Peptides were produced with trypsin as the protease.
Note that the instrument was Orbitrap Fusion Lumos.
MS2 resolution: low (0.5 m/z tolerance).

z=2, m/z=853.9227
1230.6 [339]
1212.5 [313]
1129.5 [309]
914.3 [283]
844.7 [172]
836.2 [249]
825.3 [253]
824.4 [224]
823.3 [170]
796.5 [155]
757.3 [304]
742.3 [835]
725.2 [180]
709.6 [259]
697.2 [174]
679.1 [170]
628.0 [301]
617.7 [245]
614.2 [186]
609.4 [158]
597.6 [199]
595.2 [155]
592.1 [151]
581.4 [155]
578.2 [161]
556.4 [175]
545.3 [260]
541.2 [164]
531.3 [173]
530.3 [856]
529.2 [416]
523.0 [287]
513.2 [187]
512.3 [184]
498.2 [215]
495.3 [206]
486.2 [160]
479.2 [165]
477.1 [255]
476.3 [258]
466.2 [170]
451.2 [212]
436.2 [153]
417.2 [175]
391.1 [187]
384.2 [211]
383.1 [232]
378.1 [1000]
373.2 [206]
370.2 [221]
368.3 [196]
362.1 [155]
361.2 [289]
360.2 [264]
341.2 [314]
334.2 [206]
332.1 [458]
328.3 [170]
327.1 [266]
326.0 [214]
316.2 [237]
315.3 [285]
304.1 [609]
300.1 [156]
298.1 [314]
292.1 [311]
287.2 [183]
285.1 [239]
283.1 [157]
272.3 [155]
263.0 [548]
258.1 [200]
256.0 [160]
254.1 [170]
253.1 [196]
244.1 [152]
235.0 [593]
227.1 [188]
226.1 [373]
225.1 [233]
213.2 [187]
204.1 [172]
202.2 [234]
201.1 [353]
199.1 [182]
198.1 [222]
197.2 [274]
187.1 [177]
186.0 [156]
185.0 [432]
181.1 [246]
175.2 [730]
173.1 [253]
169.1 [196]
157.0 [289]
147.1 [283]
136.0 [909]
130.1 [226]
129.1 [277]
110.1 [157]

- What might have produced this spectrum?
  1. DFDVTTNATPDQVRK [0.99]

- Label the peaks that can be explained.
  - 129.1: y1-H2O
- 147.1: y1
- 235.0: a2
- 263.0: b2
- 285.1: y2-H2O
- 360.2: b3-H2O
- 378.1: b3
- 477.1: b4
- 512.3: y4-H2O
- 530.3: y4
- 531.3: y4 isotope
- 578.2: b5
- 679.1: b6
- 742.3: y6
- 796.5: y14 2+
- 1129.5: y10
- 1230.6: y11